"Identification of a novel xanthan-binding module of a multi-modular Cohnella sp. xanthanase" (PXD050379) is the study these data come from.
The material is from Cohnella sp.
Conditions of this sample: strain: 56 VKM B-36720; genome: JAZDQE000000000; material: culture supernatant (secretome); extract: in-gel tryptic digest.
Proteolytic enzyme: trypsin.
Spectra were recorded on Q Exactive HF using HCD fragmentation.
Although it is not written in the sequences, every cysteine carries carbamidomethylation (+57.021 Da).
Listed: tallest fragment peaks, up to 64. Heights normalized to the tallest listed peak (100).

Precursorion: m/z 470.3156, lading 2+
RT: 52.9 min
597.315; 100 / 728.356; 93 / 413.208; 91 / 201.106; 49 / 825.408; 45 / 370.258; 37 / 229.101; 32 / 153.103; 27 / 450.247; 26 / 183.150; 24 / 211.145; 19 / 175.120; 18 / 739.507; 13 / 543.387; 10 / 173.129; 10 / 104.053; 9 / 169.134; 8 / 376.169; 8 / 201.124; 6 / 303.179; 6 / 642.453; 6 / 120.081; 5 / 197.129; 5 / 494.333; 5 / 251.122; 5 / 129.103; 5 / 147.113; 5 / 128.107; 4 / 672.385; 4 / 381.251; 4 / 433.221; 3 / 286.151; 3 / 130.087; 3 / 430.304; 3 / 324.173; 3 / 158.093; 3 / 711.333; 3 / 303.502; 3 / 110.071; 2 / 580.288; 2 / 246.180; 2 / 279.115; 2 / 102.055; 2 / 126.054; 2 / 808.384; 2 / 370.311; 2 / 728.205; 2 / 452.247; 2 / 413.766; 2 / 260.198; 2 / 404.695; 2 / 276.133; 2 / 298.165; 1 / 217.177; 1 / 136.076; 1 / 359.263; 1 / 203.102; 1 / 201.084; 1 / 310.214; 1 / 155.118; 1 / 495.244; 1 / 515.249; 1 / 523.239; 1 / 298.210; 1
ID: LSPVLAIVK
Chance of being right: 0.90
Other possibilities: none close
PTMs: none | Chemical formula: C45H82N10O11 | Explained intensity: 14% | Cleavages seen: 8 of 8 | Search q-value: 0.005
Fragment assignments:
370.258,y7 2+
739.507,y7
543.387,y5
173.129,a2
201.124,b2
642.453,y6
129.103,y1-H2O
147.113,y1
130.087,y1-NH3
430.304,y4
246.180,y2
413.766,y8 2+
359.263,y3